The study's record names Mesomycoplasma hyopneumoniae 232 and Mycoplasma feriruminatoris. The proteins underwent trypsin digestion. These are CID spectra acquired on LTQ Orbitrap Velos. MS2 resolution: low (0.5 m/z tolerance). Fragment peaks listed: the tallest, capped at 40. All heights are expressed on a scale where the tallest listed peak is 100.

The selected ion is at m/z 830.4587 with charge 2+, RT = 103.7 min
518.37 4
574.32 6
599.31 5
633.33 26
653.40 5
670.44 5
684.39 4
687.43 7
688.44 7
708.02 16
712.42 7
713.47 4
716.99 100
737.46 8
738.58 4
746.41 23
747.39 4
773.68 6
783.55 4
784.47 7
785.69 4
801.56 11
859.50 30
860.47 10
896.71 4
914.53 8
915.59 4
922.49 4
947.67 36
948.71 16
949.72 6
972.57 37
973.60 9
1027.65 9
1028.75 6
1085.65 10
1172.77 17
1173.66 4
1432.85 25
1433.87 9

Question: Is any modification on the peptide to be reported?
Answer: The answer is no.

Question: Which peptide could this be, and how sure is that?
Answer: LNPYSIILLDEIEK (confidence 0.90)

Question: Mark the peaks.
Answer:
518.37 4 y4
574.32 6 n/a
599.31 5 n/a
633.33 26 y5
653.40 5 n/a
670.44 5 b6-H2O
684.39 4 n/a
687.43 7 n/a
688.44 7 b6
708.02 16 y12-H2O^2
712.42 7 n/a
713.47 4 n/a
716.99 100 y12^2
737.46 8 n/a
738.58 4 n/a
746.41 23 y6
747.39 4 y6 13C
773.68 6 n/a
783.55 4 b7-H2O
784.47 7 b7-NH3
785.69 4 n/a
801.56 11 b7
859.50 30 y7
860.47 10 y7 13C
896.71 4 n/a
914.53 8 b8
915.59 4 b8 13C
922.49 4 n/a
947.67 36 n/a
948.71 16 n/a
949.72 6 n/a
972.57 37 y8
973.60 9 y8 13C
1027.65 9 b9
1028.75 6 b9 13C
1085.65 10 y9
1172.77 17 y10
1173.66 4 y10 13C
1432.85 25 y12
1433.87 9 y12 13C

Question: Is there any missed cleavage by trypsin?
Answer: No site was missed.

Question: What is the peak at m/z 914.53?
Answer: The peak at m/z 914.53 is b8: the first 8 residues (LNPYSIIL), charge 1+.